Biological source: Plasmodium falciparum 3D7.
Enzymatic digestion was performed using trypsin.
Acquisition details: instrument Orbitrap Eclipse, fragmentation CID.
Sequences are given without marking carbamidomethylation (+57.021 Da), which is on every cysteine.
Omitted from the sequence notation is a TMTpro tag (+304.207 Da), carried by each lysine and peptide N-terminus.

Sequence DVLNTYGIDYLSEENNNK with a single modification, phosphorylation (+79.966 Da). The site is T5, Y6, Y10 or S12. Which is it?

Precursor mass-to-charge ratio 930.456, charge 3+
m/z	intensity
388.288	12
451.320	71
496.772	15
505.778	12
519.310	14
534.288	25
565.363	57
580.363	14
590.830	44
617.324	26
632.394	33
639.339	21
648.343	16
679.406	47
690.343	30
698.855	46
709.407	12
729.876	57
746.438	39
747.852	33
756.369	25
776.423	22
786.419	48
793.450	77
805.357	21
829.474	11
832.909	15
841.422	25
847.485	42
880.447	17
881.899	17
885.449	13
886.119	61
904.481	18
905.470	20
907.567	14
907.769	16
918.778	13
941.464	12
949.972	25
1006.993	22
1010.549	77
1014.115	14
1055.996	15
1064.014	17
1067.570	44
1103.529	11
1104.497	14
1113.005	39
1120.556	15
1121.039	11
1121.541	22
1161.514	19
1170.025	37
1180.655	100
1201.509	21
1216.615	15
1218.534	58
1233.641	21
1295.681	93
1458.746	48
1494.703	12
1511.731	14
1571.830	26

The site of modification is S12; the peptide is DVLNTYGIDYLS[Phospho]EENNNK. Placement on S12 fits y7 at 1218.534, b10 at 1458.746 and b11 at 1571.830; placement on Y10 does not. The signal assigned to b6 at 1010.549, b8 at 1180.655 and b9 at 1295.681 is compatible with S12 and not with Y6. Ion evidence (b6 at 1010.549, b8 at 1180.655 and b9 at 1295.681) fits S12, not T5.

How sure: almost certain, 99%
Annotation:
451.32 y1
565.36 y2
679.41 y3
793.45 y4
1218.53 y7
805.36 y10++
519.31 b2
632.39 b3
746.44 b4
847.49 b5
1010.55 b6
1067.57 b7
1180.66 b8
1295.68 b9
1458.75 b10
1571.83 b11
776.42 y4-NH3
904.48 y5-H2O
905.47 y5-NH3
1120.56 y7-H3PO4
1201.51 y7-NH3
1233.64 y8-H3PO4
617.32 y8-H3PO4++
698.86 y9-H3PO4++
1511.73 y10-H3PO4
756.37 y10-H3PO4++
841.42 y12-H3PO4++
881.90 y12-NH3++
829.47 b5-H2O